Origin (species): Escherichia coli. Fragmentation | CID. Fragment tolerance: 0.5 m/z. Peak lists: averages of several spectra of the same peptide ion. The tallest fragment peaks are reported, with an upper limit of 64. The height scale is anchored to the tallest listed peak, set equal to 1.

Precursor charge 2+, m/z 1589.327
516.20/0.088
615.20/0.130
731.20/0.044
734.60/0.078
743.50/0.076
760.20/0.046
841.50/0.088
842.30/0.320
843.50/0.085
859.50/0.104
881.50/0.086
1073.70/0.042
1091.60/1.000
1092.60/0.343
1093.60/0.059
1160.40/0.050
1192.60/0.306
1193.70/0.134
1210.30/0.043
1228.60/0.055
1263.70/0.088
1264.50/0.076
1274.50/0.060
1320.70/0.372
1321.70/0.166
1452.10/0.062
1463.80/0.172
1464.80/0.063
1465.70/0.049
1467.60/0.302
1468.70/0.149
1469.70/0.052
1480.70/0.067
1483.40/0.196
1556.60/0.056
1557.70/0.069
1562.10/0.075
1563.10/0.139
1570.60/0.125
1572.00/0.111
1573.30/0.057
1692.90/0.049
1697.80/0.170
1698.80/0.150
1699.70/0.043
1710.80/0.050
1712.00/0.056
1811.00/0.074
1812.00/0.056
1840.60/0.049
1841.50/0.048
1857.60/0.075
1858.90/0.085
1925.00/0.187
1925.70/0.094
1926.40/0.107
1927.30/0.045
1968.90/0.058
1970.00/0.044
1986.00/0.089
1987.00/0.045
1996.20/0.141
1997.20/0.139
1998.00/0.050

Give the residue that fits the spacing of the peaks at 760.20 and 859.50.
Here the gap is 99.30, a match for valine (V) with its residue mass of 99.07.

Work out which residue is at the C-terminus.
That is arginine (R).

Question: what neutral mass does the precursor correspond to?
From (m/z − 1.00728) × 2 we get 3176.639 Da.

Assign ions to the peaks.
y6 = 734.60, y7 = 881.50, y9 = 1091.60, y10 = 1192.60, y11 = 1263.70, y12 = 1320.70, y13 = 1467.60, y15 = 1697.80, y16 = 1811.00, y17 = 1925.00, y18 = 1996.20, y21++ = 1160.40, y27++ = 1452.10, b7 = 760.20, b8 = 859.50, b14 = 1480.70, b16 = 1710.80, b19 = 1986.00, y9-H2O = 1073.70, b5-NH3 = 516.20, b6-NH3 = 615.20, b7-NH3 = 743.50, b8-H2O = 841.50, b8-NH3 = 842.30, b14-NH3 = 1463.80, b16-H2O = 1692.90, b19-NH3 = 1968.90, y9 M+1 = 1092.60, y10 M+1 = 1193.70, y11 M+1 = 1264.50, y12 M+1 = 1321.70, b14-NH3 M+1 = 1464.80, y13 M+1 = 1468.70, y15 M+1 = 1698.80, b16 M+1 = 1712.00, y16 M+1 = 1812.00, b19-NH3 M+1 = 1970.00, b19 M+1 = 1987.00, y18 M+1 = 1997.20

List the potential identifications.
QFADAVQVPILANITEFGATPLFTTDELR (99%)

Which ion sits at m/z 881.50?
mz=881.50; ion=y7; description=the last 7 residues (FTTDELR), charge 1+

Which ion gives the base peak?
The ion y9 accounts for m/z 1091.60: the last 9 residues (PLFTTDELR), charge 1+.

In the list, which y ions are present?
y6, y7, y9, y10, y11, y12, y13, y15, y16, y17, y18, y21 and y27.